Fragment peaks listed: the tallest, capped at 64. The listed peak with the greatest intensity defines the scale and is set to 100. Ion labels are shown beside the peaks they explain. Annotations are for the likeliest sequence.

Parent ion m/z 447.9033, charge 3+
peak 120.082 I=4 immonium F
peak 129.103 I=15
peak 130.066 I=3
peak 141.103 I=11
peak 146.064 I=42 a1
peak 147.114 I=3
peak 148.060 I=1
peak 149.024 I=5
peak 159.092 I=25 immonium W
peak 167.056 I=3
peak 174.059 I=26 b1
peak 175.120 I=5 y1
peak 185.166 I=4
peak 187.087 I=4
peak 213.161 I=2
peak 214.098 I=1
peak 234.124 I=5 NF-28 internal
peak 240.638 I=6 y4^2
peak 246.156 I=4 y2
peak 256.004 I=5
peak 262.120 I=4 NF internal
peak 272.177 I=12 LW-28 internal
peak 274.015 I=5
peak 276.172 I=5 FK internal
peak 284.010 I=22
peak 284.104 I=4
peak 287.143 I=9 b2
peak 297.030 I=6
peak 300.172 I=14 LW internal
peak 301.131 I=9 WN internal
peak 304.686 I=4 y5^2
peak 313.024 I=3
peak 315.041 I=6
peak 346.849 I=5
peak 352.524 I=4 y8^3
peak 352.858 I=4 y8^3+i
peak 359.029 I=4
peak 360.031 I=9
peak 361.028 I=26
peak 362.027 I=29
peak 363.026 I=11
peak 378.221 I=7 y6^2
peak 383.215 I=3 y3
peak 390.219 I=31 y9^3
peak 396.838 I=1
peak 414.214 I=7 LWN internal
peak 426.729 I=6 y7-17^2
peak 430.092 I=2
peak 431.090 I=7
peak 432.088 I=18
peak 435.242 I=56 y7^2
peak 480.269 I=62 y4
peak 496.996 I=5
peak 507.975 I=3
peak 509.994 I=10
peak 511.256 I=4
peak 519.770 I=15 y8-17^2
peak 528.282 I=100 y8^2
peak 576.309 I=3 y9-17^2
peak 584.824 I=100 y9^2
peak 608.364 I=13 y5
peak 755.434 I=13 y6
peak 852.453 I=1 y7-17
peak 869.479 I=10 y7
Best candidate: [Acetyl]-MLWNFKPHAR 99%
PTMs: acetylation on the N-terminus | Formula: C63H92N18O13S | Calculated monoisotopic mass: 1340.6812 Da | Mass error: +5.1 ppm | Bond coverage: 9 of 9 | Protein match: POC1 centriolar protein homolog B (POC1B, Q8TC44) | Taxon: Homo sapiens | Observed mass: 1340.688 Da | Order not fixed by the main ion series: none

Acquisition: The sample derives from Homo sapiens. The method of fragmentation was HCD.